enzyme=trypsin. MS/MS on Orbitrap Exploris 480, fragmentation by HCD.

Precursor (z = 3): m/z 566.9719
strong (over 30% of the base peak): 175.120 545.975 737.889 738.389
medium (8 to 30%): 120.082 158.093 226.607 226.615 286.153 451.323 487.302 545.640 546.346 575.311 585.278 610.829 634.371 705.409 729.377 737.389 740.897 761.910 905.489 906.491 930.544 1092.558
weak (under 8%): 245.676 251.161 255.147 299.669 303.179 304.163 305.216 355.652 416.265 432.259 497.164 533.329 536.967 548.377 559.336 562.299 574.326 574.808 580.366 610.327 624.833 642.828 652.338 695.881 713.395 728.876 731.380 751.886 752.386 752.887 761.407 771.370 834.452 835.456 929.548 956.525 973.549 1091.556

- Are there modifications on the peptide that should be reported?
  Yes (a TMTpro tag on the N-terminus and oxidation on M1).

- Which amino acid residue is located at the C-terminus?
  That is arginine (R).

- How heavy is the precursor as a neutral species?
  Neutral mass = 3 × (m/z − 1.00728) = 1697.894 Da.

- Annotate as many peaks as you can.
  175.120 is y1, 303.179 is y3, 416.265 is y4, 487.302 is y5, 634.371 is y6, 705.409 is y7, 834.452 is y8, 905.489 is y9, 1091.556 is y11, 158.093 is y1-NH3, 286.153 is y3-NH3, 545.640 is p-CH4SO+++, 120.082 is immonium F, 305.216 is intact tag, 906.491 is y9 isotope

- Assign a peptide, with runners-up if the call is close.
  [TMTpro]-M[Oxidation]RGEAEAFAIGAR (confident, 99%)

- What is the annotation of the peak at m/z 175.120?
  It is y1 at m/z 175.120: the last residue (R), charge 1+.